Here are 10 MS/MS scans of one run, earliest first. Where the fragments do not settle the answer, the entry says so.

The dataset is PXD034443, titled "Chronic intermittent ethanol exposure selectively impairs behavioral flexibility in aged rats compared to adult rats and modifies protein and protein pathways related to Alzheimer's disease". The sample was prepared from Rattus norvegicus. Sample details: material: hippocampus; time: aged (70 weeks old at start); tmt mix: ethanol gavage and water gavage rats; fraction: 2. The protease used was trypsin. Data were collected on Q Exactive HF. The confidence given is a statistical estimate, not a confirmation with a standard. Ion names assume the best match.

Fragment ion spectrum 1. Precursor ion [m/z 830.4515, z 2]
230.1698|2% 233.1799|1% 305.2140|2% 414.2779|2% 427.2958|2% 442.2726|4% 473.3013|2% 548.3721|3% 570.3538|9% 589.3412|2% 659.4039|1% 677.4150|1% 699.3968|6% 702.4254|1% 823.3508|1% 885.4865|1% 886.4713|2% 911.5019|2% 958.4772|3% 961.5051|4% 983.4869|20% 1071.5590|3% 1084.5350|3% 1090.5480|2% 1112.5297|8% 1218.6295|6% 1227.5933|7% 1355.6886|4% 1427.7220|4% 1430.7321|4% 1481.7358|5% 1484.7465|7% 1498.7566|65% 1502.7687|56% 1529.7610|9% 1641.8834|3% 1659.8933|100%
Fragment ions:
  548.3721 y(2)
  677.4150 y(3)
  958.4772 y(6)
  1071.5590 y(7)
  1218.6295 y(8)
  442.2726 b(1)
  589.3412 b(2)
  702.4254 b(3)
  983.4869 b(6)
  1112.5297 b(7)
  659.4039 y(3)-H2O
  414.2779 a(1)
  1084.5350 a(7)
  1659.8933 p
  305.2140 whole tag
Best candidate: [+304.2071]-HFISGDEPK[+304.2071] + a sodium ion in place of a proton (+21.982 Da) (site open) (prob. 40%); another sequence or form (prob. 60%)

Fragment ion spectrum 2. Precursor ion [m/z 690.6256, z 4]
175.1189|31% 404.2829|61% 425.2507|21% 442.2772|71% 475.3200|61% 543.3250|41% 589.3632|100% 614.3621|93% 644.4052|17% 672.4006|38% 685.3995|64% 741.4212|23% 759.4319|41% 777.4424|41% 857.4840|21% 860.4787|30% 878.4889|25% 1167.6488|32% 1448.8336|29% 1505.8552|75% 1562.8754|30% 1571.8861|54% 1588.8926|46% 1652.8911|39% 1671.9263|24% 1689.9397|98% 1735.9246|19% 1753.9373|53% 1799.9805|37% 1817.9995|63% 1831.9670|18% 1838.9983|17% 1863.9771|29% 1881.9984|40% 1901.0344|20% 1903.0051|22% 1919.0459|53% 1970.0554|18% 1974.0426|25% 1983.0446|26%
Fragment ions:
  175.1189 y(1)
  442.2772 y(4)
  543.3250 y(5)
  614.3621 y(6)
  685.3995 y(7)
  857.4840 y(9)
  1167.6488 y(13)
  1448.8336 y(15)
  1505.8552 y(16)
  1652.8911 y(17)
  1753.9373 y(18)
  1881.9984 y(19)
  1983.0446 y(20)
  404.2829 b(1)
  475.3200 b(2)
  589.3632 b(3)
  777.4424 b(5)
  878.4889 b(6)
  1831.9670 b(15)
  1903.0051 b(16)
  1974.0426 b(17)
  425.2507 y(4)-NH3
  1588.8926 y(17)-CH4SO
  1689.9397 y(18)-CH4SO
  1735.9246 y(18)-H2O
  1817.9995 y(19)-CH4SO
  1863.9771 y(19)-H2O
  1919.0459 y(20)-CH4SO
  672.4006 b(4)-H2O
  759.4319 b(5)-H2O
  860.4787 b(6)-H2O
  1838.9983 b(16)-CH4SO
Best candidate: [+304.2071]-VANTSTQTM[+15.9949]GPR[+28.0313]PAAAATAATPAVR (prob. 80%); another sequence or form (prob. 20%)

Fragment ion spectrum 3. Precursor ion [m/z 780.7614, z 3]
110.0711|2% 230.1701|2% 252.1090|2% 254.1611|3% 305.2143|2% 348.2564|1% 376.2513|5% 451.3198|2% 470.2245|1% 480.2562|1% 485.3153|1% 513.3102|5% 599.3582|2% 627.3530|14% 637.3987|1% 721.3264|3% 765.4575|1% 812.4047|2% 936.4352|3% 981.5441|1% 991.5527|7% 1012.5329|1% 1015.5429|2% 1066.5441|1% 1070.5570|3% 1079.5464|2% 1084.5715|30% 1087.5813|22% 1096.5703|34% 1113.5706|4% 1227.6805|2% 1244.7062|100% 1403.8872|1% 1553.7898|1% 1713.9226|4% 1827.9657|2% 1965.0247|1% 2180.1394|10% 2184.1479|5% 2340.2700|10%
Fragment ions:
  451.3198 y(1)
  637.3987 y(2)
  765.4575 y(3)
  991.5527 y(5)
  1244.7062 y(7)
  1713.9226 y(12)
  1827.9657 y(13)
  1965.0247 y(14)
  376.2513 b(1)
  513.3102 b(2)
  627.3530 b(3)
  981.5441 b(7)
  1096.5703 b(8)
  1227.6805 y(7)-NH3
  1079.5464 b(8)-NH3
  348.2564 a(1)
  485.3153 a(2)
  599.3582 a(3)
  2340.2700 p
  252.1090 int. HN
  254.1611 int. PR
  470.2245 int. PTGVD
  480.2562 int. PRPE
  110.0711 immonium H
  305.2143 whole tag
Best candidate: [+304.2071]-AHNPTGVDPRPEQWK[+304.2071] (prob. 99%)
Mods: a TMTpro tag on the N-terminus and a TMTpro tag on K15 | Source protein: Aspartate aminotransferase, mitochondrial (Got2, P00507)

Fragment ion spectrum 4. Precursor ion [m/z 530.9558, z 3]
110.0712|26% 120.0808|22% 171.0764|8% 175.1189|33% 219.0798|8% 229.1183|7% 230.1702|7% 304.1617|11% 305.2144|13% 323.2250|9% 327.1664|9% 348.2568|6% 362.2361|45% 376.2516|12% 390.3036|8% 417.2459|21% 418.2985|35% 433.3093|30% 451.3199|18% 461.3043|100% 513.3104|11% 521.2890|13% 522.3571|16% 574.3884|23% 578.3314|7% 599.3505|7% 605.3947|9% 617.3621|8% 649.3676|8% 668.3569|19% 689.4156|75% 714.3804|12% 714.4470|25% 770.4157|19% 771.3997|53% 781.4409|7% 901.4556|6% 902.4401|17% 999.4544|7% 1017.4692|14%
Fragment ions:
  175.1189 y(1)
  304.1617 y(2)
  417.2459 y(3)
  617.3621 y(5)
  714.3804 y(6)
  771.3997 y(7)
  902.4401 y(8)
  1017.4692 y(9)
  362.2361 b(1)
  461.3043 b(2)
  574.3884 b(3)
  689.4156 b(4)
  599.3505 y(5)-H2O
  999.4544 y(9)-H2O
  433.3093 a(2)
  229.1183 int. ID
  305.2144 whole tag
Best candidate: [+304.2071]-GVIDMGN[-17.0265]SLIER (prob. 75%); another sequence or form (prob. 25%)

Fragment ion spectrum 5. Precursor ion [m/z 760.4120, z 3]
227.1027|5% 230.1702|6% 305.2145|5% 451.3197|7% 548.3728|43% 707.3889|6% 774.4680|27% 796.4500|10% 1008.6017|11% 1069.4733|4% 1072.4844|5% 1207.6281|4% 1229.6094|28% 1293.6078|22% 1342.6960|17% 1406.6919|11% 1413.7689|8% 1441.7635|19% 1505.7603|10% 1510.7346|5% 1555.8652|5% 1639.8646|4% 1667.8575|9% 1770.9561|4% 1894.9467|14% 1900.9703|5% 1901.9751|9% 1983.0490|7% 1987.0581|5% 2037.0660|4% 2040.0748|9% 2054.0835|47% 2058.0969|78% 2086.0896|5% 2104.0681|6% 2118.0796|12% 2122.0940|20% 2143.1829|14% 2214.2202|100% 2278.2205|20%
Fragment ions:
  451.3197 y(1)
  548.3728 y(2)
  774.4680 y(4)
  1555.8652 y(11)
  1770.9561 y(13)
  1293.6078 b(9)
  1406.6919 b(10)
  1505.7603 b(11)
  1900.9703 y(14)-NH3
  1229.6094 b(9)-CH4SO
  1342.6960 b(10)-CH4SO
  1441.7635 b(11)-CH4SO
  1667.8575 b(13)-CH4SO
  305.2145 whole tag
  1901.9751 y(14)-NH3 isotope
Best candidate: [+304.2071]-GM[+15.9949]NTLVGYDLVPEPK[+304.2071] plus a sodium ion in place of a proton (+21.982 Da), site not determined (prob. 90%)
Source protein: Cytochrome c oxidase subunit 5A, mitochondrial (Cox5a, P11240)

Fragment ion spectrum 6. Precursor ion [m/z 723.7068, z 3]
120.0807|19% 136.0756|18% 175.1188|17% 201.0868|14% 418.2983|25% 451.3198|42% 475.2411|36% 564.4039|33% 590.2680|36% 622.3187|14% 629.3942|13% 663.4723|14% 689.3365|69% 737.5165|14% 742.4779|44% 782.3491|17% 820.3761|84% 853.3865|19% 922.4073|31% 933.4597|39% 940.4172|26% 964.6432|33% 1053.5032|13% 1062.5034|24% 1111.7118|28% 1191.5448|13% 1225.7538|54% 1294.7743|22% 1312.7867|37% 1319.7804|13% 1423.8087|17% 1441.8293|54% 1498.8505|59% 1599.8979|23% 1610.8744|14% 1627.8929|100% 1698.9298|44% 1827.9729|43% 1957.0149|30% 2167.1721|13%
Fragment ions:
  451.3198 y(1)
  564.4039 y(2)
  663.4723 y(3)
  622.3187 b(3)
  782.3491 b(4)
  853.3865 b(5)
  940.4172 b(6)
  1053.5032 b(7)
  922.4073 b(6)-H2O
  136.0756 immonium Y
Best candidate: [+304.2071]-ADMC[+57.0215]ASLC[+57.0215]YEVLK[+304.2071] selected as M+1 (prob. 99%)
Mods: a TMTpro tag on the N-terminus, carbamidomethylation on C4, carbamidomethylation on C8 and a TMTpro tag on K13 | Source protein: Dedicator of cytokinesis protein 9 (Dock9, Q63603)

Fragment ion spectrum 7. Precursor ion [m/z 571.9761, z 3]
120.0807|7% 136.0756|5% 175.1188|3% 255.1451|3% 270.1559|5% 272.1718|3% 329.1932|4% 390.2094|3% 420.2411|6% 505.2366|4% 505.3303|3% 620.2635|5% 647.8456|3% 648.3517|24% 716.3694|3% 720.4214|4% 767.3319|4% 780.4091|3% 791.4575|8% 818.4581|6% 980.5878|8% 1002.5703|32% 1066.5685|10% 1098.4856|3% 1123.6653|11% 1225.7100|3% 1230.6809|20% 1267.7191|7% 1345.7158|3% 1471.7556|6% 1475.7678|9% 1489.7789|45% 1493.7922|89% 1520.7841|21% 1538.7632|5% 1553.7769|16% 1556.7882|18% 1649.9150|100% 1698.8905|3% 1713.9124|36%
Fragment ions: no ion series assigned
Best candidate: no confident match

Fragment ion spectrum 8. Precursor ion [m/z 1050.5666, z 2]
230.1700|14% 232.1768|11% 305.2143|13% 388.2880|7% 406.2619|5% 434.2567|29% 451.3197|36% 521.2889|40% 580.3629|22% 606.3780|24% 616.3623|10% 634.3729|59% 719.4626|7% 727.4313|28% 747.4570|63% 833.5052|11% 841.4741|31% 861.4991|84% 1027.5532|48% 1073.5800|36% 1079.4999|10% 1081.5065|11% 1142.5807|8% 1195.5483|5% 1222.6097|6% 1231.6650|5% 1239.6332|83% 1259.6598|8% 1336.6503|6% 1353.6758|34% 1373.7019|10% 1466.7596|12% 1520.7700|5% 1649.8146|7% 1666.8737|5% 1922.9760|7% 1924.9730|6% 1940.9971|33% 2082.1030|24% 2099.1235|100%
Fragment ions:
  451.3197 y(1)
  580.3629 y(2)
  727.4313 y(3)
  841.4741 y(4)
  1027.5532 y(5)
  1142.5807 y(6)
  1239.6332 y(7)
  1353.6758 y(8)
  1466.7596 y(9)
  1666.8737 y(11)
  434.2567 b(1)
  521.2889 b(2)
  634.3729 b(3)
  747.4570 b(4)
  861.4991 b(5)
  1073.5800 b(7)
  1259.6598 b(8)
  1373.7019 b(9)
  1520.7700 b(10)
  1649.8146 b(11)
  1222.6097 y(7)-NH3
  1336.6503 y(8)-NH3
  616.3623 b(3)-H2O
  406.2619 a(1)
  606.3780 a(3)
  719.4626 a(4)
  833.5052 a(5)
  1231.6650 a(8)
  305.2143 whole tag
Best candidate: [+304.2071]-Q[+0.9840]SIINPDWNFEK[+304.2071] (prob. 99%)
Mods: a TMTpro tag on the N-terminus, deamidation on Q1 and a TMTpro tag on K12

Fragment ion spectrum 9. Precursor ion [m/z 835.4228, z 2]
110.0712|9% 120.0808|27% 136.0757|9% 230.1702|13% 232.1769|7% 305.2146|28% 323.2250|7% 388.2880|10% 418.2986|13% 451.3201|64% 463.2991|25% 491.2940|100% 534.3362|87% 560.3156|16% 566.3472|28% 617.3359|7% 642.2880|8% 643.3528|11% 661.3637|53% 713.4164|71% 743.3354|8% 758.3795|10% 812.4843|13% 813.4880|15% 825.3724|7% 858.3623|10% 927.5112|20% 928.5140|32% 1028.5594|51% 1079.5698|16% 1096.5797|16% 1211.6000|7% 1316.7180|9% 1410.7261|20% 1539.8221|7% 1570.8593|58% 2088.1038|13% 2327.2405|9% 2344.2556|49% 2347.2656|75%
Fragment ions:
  451.3201 y(1)
  566.3472 y(2)
  713.4164 y(3)
  812.4843 y(4)
  927.5112 y(5)
  1028.5594 y(6)
  491.2940 b(1)
  642.2880 b(2)
  743.3354 b(3)
  858.3623 b(4)
  463.2991 a(1)
  120.0808 immonium F
  305.2146 whole tag
Best candidate: [+304.2071]-WC[+47.9847]TDVFDK[+304.2071] (prob. 90%)
Mods: a TMTpro tag on the N-terminus, trioxidation on C2 and a TMTpro tag on K8 | Source protein: Heat shock 70 kDa protein 12A (Hspa12a, A0A8I6A691)

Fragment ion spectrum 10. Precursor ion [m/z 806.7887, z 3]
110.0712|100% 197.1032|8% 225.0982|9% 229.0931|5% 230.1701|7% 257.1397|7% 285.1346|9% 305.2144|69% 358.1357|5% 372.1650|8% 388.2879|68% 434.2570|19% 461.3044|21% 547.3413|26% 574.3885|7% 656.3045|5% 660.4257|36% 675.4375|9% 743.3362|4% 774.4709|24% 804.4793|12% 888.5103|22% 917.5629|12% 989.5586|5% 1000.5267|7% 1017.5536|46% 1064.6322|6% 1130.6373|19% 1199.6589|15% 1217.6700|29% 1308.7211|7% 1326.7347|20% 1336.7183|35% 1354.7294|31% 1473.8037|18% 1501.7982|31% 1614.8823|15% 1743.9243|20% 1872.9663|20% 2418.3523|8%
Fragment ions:
  675.4375 y(3)
  804.4793 y(4)
  917.5629 y(5)
  1064.6322 y(6)
  434.2570 b(1)
  547.3413 b(2)
  660.4257 b(3)
  774.4709 b(4)
  888.5103 b(5)
  1017.5536 b(6)
  1130.6373 b(7)
  1217.6700 b(8)
  1354.7294 b(9)
  1501.7982 b(10)
  1614.8823 b(11)
  1743.9243 b(12)
  1000.5267 b(6)-NH3
  1199.6589 b(8)-H2O
  1336.7183 b(9)-H2O
  989.5586 a(6)
  1326.7347 a(9)
  1473.8037 a(10)
  2418.3523 p
  197.1032 int. SH-CO
  225.0982 int. SH
  229.0931 int. NN
  257.1397 int. HF-CO
  285.1346 int. HF
  358.1357 int. NNE
  372.1650 int. SHF
  110.0712 immonium H
  305.2144 whole tag
Best candidate: [+304.2071]-ELINNELSHFLEE[-18.0106]IK[+304.2071] (prob. 75%); [+304.2071]-ELINNELSHFLE[-18.0106]EIK[+304.2071] (prob. 10%); another sequence or form (prob. 15%)
Localization is not certain.
Source protein: Protein S100-B (S100b, P04631)